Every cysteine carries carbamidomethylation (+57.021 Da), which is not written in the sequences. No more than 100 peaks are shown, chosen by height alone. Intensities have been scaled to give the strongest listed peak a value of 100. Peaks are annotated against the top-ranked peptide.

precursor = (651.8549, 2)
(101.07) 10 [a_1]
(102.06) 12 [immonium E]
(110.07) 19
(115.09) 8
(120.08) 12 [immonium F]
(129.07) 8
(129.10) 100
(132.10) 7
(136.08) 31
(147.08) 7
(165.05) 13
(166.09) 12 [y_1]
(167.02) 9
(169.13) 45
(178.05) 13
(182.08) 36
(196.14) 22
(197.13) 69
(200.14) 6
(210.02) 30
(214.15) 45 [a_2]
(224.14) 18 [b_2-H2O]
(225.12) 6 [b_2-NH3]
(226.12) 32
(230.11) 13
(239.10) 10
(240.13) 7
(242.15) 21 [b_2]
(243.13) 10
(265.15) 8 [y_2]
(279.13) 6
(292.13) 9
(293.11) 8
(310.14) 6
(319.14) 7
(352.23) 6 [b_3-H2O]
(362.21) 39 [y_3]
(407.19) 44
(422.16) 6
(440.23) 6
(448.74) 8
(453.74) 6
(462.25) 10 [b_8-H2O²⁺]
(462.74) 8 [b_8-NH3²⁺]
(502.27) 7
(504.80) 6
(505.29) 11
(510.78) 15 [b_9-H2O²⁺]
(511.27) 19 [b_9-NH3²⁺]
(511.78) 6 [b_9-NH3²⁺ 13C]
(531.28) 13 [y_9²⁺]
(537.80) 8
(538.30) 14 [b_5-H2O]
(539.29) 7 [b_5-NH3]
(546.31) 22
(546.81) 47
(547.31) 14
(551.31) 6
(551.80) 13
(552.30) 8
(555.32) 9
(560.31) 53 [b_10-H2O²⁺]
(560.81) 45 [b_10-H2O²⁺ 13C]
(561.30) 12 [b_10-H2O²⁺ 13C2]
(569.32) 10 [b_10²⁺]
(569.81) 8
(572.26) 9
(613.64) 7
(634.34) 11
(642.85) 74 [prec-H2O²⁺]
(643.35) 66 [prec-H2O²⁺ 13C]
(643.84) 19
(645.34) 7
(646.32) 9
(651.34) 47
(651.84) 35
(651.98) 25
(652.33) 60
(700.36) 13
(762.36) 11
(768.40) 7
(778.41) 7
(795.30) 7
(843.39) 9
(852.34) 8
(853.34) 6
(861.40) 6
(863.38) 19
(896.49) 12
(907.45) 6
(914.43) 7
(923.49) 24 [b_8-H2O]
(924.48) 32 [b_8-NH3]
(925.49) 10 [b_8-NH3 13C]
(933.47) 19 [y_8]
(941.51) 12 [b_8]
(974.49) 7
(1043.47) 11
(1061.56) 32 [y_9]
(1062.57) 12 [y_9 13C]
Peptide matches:
* QIKGEKEQPVF, 0.99
Molecular formula: C59H95N15O18
Calculated mass: 1301.6980 Da
Precursor mass error: -2.1 ppm
Protein: Acylglycerol kinase, mitochondrial (AGK, Q53H12)
Position in protein: 194-204
Observed mass: 1301.695 Da
Order taken from the database: Q1-I2, G4-Q8

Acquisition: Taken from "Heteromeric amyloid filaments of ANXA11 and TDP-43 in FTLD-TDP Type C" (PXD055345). The sample was taken from Homo sapiens. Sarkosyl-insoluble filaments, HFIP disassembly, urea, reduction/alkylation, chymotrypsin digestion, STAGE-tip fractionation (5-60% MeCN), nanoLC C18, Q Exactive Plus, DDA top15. Experimental condition: material: prefrontal cortex, sarkosyl-insoluble filament extract; clinical group: FTLD-TDP type C; extract: sarkosyl-insoluble, chymotrypsin digest; fraction: 1. The peptides come from proteins digested with chymotrypsin. These are HCD spectra acquired on Q Exactive Plus.